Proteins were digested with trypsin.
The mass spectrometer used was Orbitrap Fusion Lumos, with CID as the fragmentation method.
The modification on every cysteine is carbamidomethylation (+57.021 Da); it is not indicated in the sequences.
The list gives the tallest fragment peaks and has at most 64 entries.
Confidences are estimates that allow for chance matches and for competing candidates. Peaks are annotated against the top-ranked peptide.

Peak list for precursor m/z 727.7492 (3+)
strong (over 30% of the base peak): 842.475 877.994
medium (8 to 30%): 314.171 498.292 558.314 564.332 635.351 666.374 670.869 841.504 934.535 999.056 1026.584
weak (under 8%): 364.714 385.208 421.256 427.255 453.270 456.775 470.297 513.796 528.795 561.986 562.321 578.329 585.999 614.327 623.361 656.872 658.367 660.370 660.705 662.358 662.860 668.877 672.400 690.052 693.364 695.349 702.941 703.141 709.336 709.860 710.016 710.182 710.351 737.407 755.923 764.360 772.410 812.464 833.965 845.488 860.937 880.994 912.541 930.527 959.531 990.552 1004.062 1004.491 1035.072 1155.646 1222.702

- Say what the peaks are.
  y3 +VFR = 421.256; y4 +H = 558.314; y6^2 +GI = 364.714; y7 +L = 841.504; y8 +A = 912.541; y8^2 = 456.775; y9 +N = 1026.584; y9^2 = 513.796; y11 +PV = 1222.702; y12^2 +N = 668.877; y13^2 +H = 737.407; y15^2 +PL = 842.475; y16^2 +A = 877.994; y17^2 +L = 934.535; y17^3 = 623.361; y18^2 +E = 999.056; y18^3 = 666.374; y19^3 +A = 690.052; b3 +LAE = 314.171; b4 +L = 427.255; b5 +A = 498.292; b8 +PLH = 845.488; b9 +N = 959.531; b10^2 +P = 528.795; b11 +V = 1155.646; b11^2 = 578.329; b12^2 +N = 635.351; b13^2 +A = 670.869; b15^2 +LG = 755.923; b16^2 +I = 812.464; b17^2 +H = 880.994; b18^2 +V = 930.527; b19^2 +F = 1004.062; y12-NH3^2 = 660.370; y15-NH3^2 = 833.965; y18-NH3^2 = 990.552; b13-NH3^2 = 662.358; a5 = 470.297; int AELA = 385.208; int PLHNPV = 658.367; b13-NH3^2 isotope = 662.860

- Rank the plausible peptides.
  LAELAPLHNPVNALGIHVFR (prob. 99%)